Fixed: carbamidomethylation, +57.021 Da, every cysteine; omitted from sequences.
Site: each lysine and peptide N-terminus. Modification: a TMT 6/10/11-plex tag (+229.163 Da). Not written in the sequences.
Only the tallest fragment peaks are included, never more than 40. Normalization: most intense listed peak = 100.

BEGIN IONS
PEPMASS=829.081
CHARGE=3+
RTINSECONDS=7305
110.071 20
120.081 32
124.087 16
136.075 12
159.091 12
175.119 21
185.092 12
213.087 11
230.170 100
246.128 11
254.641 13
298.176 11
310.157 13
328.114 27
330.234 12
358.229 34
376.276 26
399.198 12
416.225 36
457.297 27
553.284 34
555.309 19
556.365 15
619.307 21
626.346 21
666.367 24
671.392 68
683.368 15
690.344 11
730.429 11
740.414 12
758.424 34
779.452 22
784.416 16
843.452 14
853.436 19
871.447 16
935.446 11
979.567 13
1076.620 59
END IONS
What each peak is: 175.119 = y1 +R | 416.225 = y4 +GPS | 553.284 = y5 +H | 666.367 = y6 +L | 779.452 = y7 +L | 979.567 = y9 +SL | 1076.620 = y10 +P | 619.307 = b3 +M(+15.99)NQ | 690.344 = b4 +A | 935.446 = b7 +GTS | 399.198 = y4-NH3 | 555.309 = b3-CH4SO | 626.346 = b4-CH4SO | 683.368 = b5-CH4SO | 784.416 = b6-CH4SO | 871.447 = b7-CH4SO | 298.176 = internal PSL | 328.114 = internal PDD | 110.071 = Imm-H | 120.081 = Imm-F | 230.170 = whole tag
Sequence: M(+15.99)NQAGTSFPDDPSLLLHGPSR (confidence 99%)
Modified residues: oxidation on M1 | Monoisotopic mass: 2484.2270 Da | Explained intensity: 59% | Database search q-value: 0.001 | Specificity: one end was not made by the enzyme | Order not fixed by the main ion series: M1-Q3, G5-S7, F8-D11, S13-L14, G18-S20

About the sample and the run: Organism(s): Sus scrofa domesticus. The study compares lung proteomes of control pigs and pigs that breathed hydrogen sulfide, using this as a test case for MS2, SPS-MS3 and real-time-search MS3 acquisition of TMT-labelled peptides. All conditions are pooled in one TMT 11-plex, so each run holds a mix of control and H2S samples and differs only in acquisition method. The sample: material: lung tissue; tmt mix: control and hydrogen sulfide inhalation lung samples; fraction: fraction 4. Protein digestion was performed with trypsin. Fragmentation was carried out by HCD, with Orbitrap Fusion Lumos as the instrument.